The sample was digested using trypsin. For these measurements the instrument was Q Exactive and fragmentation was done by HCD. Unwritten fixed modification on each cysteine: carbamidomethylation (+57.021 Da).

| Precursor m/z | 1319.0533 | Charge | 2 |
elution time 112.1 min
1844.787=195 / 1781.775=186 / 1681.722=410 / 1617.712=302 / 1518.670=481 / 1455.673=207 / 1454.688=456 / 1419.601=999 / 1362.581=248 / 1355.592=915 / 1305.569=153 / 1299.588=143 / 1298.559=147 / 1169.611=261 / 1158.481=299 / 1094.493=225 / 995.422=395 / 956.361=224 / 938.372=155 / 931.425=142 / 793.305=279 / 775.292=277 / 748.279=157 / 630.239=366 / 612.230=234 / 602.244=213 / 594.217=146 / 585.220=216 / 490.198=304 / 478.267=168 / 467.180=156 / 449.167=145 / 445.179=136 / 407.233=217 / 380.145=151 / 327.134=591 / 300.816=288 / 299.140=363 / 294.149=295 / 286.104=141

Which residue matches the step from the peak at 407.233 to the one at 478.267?
The gap amounts to 71.034; the matching residue is alanine (A) at residue mass 71.037.

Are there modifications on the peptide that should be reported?
Yes, modified as follows: oxidation on M21.

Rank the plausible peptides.
YYSSEYYYVGGFYGGCNEALM(ox)K (confidence 99%)

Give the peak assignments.
y2 294.149; a2 299.140; b2 327.134; internal-SEY 380.145; y3 407.233; internal-YSSE 467.180; y4 478.267; internal-YYY 490.198; a5 602.244; b5-18 612.230; b5 630.239; b6-18 775.292; b6 793.305; y9-64 931.425; b7-18 938.372; b7 956.361; y9 995.422; y10-64 1094.493; y10 1158.481; y11 1305.569; y12 1362.581; y13 1419.601; y14 1518.670; y15 1681.722; y16 1844.787

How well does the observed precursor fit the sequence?
The computed m/z is 1319.0511; the error is therefore +1.7 ppm.

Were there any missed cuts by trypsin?
None were missed.